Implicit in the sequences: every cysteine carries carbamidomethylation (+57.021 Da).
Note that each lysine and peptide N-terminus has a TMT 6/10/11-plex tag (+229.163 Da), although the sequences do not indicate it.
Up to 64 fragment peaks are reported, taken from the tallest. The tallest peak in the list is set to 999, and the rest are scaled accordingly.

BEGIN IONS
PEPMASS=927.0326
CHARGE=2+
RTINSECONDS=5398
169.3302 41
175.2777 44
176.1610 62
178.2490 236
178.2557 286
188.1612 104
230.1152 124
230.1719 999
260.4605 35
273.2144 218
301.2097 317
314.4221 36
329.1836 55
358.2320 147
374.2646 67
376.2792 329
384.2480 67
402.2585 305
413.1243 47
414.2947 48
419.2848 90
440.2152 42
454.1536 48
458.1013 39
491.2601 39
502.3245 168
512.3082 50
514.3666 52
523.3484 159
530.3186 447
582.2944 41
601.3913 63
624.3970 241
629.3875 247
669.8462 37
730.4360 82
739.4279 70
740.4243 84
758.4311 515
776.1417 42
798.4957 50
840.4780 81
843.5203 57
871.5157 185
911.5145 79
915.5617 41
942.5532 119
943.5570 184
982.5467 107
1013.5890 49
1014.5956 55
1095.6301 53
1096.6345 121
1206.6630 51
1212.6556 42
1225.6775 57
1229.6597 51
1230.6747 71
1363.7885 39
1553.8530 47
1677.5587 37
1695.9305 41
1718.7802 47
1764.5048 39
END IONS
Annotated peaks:
y1 +K: 376.2792
y2 +F: 523.3484
y3 +T: 624.3970
y4 +D: 739.4279
y5 +T: 840.4780
y6 +A: 911.5145
y7 +A: 982.5467
y8 +L: 1095.6301
b1 +A: 301.2097
b2 +T: 402.2585
b3 +Q: 530.3186
b4 +V: 629.3875
b5 +E: 758.4311
b6 +L: 871.5157
b7 +A: 942.5532
b8 +A: 1013.5890
b10 +TD: 1229.6597
y9-H2O: 1206.6630
b2-H2O: 384.2480
b3-H2O: 512.3082
b5-H2O: 740.4243
b9-H2O: 1096.6345
a1: 273.2144
a2: 374.2646
a3: 502.3245
a4: 601.3913
a5: 730.4360
a6: 843.5203
int. TQ: 230.1152
int. TQV: 329.1836
whole tag: 230.1719
b8 M+1: 1014.5956
Possible identities:
1) ATQVELAATDTFK (0.99)
Modified residues: only the fixed ones
Monoisotopic mass: 1852.0348 Da
Explained intensity: 72%
Cleavages seen: 12 of 12
Protein: Phosphate propanoyltransferase (Dhaf_4034, B8FT28)
Protein's organism: Desulfitobacterium hafniense

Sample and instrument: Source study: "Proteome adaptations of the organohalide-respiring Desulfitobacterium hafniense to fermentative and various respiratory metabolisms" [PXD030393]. organism=Desulfitobacterium hafniense DCB-2. Proteolytic enzyme: trypsin. MS instrument: Orbitrap Fusion Lumos | fragmentation: HCD.